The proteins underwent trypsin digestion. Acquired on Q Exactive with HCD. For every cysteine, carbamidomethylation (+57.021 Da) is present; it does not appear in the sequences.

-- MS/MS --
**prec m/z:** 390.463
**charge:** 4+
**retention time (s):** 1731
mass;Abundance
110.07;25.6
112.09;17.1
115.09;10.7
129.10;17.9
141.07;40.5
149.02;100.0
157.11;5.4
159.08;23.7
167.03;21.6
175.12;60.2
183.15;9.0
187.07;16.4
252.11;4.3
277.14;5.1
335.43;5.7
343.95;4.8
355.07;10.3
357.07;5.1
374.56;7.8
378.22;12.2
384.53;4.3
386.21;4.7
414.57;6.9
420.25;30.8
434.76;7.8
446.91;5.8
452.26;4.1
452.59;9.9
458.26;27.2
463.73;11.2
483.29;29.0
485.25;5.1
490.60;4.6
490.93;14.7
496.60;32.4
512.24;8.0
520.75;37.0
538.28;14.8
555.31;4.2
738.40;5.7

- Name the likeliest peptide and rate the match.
  ADNHRPLSISHRR
Reliability: 0.99
Other possibilities: n/a

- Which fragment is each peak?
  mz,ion
110.07,immonium H
112.09,immonium R-NH3
157.11,y1-H2O
159.08,a2
175.12,y1
187.07,b2
252.11,internal NH
343.95,y11++++
374.56,y9+++
378.22,y6++
386.21,p-NH3++++
420.25,y10+++
434.76,y7++
458.26,y11+++
483.29,y8++
496.60,y12+++
538.28,y4-NH3
555.31,y4
738.40,y6-NH3